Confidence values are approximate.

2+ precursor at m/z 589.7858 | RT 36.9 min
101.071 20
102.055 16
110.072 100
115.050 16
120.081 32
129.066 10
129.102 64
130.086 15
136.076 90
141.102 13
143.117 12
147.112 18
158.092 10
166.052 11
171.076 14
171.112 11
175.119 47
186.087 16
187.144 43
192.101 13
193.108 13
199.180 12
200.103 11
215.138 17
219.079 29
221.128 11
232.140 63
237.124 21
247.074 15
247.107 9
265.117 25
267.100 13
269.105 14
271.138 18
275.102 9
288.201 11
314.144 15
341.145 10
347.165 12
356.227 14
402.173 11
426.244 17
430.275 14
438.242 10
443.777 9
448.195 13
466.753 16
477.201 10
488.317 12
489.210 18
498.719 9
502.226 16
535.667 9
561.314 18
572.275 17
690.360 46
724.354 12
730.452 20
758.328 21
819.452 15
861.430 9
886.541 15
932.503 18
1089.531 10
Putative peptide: DMK(+114.04)EMAALR (prob. 99%)
PTMs: a diglycine remnant of ubiquitin on K3; Formula: C47H83N15O16S2; Calculated mass: 1177.5584 Da; Precursor mass error: -1.1 ppm; Share of listed intensity explained: 20%
Peak annotations:
imm(E): 102.055
y1-17: 158.092
y1: 175.119
a2: 219.079
b2: 247.074
y2: 288.201
y4: 430.275
y7^2: 466.753
b3: 489.210
y5: 561.314
y6: 690.360
y7: 932.503

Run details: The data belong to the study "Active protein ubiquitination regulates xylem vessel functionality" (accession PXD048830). This sample is of Arabidopsis thaliana origin. Sample details: material: seedling; treatment: dexamethasone (DEX); dose: 10 uM; time: 6 h; medium: Murashige and Skoog medium; extract: ubiquitin remnant (K-ε-GG) peptide immunoprecipitation. Digestion protease: trypsin. Acquisition details: instrument Q Exactive Plus, fragmentation HCD.